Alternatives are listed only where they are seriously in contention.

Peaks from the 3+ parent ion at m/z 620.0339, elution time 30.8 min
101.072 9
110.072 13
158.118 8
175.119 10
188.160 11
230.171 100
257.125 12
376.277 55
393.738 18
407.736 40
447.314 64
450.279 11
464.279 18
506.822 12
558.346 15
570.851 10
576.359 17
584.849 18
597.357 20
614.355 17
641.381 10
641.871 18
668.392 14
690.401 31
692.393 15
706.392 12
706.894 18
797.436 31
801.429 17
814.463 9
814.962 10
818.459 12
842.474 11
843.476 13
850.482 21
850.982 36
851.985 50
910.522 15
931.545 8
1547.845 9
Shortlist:
  (tmt)-RK(succ)AELLQNEAK(tmt) (prob. 90%)
Modified residues: a TMT 6/10/11-plex tag on the N-terminus, succinylation on K2 and a TMT 6/10/11-plex tag on K11; Calculated monoisotopic mass: 1857.0726 Da; Precursor error: +3.9 ppm; Matched intensity: 66%; Backbone bonds with an ion: 7 of 10; Protein match: Laminin subunit beta-1 (Lamb1, P02469); Position in protein: 1717-1727; Protein's organism: Mus musculus; Measured neutral mass: 1857.080 Da; Order taken from the database: R1-E4
Peak annotations:
101.072 9 imm Q
110.072 13 ?
158.118 8 ?
175.119 10 ?
188.160 11 ?
230.171 100 cleaved tag
257.125 12 ?
376.277 55 y1
393.738 18 ?
407.736 40 b4^2
447.314 64 y2
450.279 11 ?
464.279 18 b5^2
506.822 12 ?
558.346 15 y3-H2O
570.851 10 ?
576.359 17 y3
584.849 18 b7^2
597.357 20 b2-NH3
614.355 17 precursor-NH3^3
641.381 10 ?
641.871 18 b8^2
668.392 14 b3-NH3
690.401 31 y4
692.393 15 ?
706.392 12 b9^2
706.894 18 b9^2 13C
797.436 31 b4-NH3
801.429 17 y5-NH3
814.463 9 b4
814.962 10 ?
818.459 12 y5
842.474 11 ?
843.476 13 ?
850.482 21 ?
850.982 36 ?
851.985 50 ?
910.522 15 b5-NH3
931.545 8 y6
1547.845 9 ?

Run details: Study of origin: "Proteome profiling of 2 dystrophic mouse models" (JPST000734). The analysed material came from Mus musculus. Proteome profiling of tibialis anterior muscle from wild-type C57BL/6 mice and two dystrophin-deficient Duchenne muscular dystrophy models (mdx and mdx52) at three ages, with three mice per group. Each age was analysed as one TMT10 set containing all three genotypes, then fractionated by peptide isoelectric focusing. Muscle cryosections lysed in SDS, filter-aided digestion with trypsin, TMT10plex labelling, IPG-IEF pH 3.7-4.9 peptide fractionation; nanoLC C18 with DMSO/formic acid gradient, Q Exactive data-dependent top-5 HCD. Conditions of this sample: strain: C57BL/6 background; material: tibialis anterior muscle; health: mixed: healthy and Duchenne muscular dystrophy models; time: 80 weeks of age; multiplexed genotypes: wild type, mdx, mdx52 (3 mice each); fraction: IEF fraction 67. Protease: trypsin. Acquisition details: instrument Q Exactive, fragmentation HCD.